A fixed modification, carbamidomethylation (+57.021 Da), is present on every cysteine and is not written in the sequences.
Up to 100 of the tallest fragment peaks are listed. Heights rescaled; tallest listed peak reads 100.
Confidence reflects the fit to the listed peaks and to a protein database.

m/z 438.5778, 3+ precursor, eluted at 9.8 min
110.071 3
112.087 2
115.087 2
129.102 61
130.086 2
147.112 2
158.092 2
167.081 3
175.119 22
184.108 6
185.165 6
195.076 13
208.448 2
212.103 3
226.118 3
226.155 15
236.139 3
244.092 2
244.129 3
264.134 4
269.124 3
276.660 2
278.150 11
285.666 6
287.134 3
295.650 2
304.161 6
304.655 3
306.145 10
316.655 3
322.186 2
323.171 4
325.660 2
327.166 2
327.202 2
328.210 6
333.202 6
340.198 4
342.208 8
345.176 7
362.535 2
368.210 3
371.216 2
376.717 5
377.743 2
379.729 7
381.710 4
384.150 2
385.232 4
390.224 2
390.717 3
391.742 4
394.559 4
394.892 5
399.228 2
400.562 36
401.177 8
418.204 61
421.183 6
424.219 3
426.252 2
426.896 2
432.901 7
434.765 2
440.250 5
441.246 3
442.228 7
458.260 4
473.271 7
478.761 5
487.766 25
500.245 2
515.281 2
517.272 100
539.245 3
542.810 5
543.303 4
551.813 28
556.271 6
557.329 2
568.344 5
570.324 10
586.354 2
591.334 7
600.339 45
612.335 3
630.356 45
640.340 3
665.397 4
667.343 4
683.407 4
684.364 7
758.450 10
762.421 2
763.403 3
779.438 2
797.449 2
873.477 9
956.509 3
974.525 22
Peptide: NPKTDKLVNER
Assignment confidence: 0.99
Other possibilities: none close
Mods: none | Formula: C55H96N18O19 | Theoretical neutral mass: 1312.7099 Da | Error: +1.3 ppm | Matched intensity: 73% | Backbone bonds with an ion: 10 of 10 | From protein: Sodium/potassium-transporting ATPase subunit alpha-1 (ATP1A1, P05023) | Residues: 838-848 | Taxon: Homo sapiens
Marked peaks:
- y1, 175.119
- y2, 304.161
- y3, 418.204
- y4, 517.272
- y5, 630.356
- y6, 758.450
- y6^2, 379.729
- y7, 873.477
- y8, 974.525
- y8^2, 487.766
- y9^2, 551.813
- y9^3, 368.210
- y10^2, 600.339
- y10^3, 400.562
- b2, 212.103
- b3, 340.198
- b4, 441.246
- b5, 556.271
- b6, 684.364
- b7, 797.449
- b7^2, 399.228
- y1-NH3, 158.092
- y2-NH3, 287.134
- y3-NH3, 401.177
- y4-NH3, 500.245
- y6-NH3^2, 371.216
- y8-H2O, 956.509
- y8-H2O^2, 478.761
- y9-H2O^2, 542.810
- y9-NH3^2, 543.303
- y10-H2O^2, 591.334
- b2-NH3, 195.076
- b3-H2O, 322.186
- b3-NH3, 323.171
- b4-NH3, 424.219
- b5-NH3, 539.245
- b6-NH3, 667.343
- b7-H2O, 779.438
- b7-H2O^2, 390.224
- b7-NH3^2, 390.717
- b8-NH3^2, 440.250
- a2, 184.108
- p-NH3^3, 432.901
- int(PK), 226.155
- int(NE), 244.092
- int(DK), 244.129
- int(KTD-H2O), 327.166
- int(PKT), 327.202
- int(KTD), 345.176
- int(PKTD), 442.228
- int(TDKL), 458.260
- int(KTDK), 473.271
- int(PKTDK), 570.324
- int(PKTDKL), 683.407
- imm. R-NH3, 112.087

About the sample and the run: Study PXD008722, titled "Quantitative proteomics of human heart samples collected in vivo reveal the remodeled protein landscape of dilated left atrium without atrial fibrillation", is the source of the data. The origin of the sample is Homo sapiens. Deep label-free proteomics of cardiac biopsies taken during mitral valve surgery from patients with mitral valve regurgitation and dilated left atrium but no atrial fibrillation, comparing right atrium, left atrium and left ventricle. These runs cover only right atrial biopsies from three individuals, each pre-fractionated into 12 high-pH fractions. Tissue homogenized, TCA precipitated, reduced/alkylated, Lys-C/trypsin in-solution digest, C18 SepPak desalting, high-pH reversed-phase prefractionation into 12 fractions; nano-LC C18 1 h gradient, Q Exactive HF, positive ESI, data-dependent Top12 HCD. The sample: material: right atrium biopsy; clinical group: mitral valve regurgitation; fraction: 2. The sample was digested using trypsin. These are HCD spectra.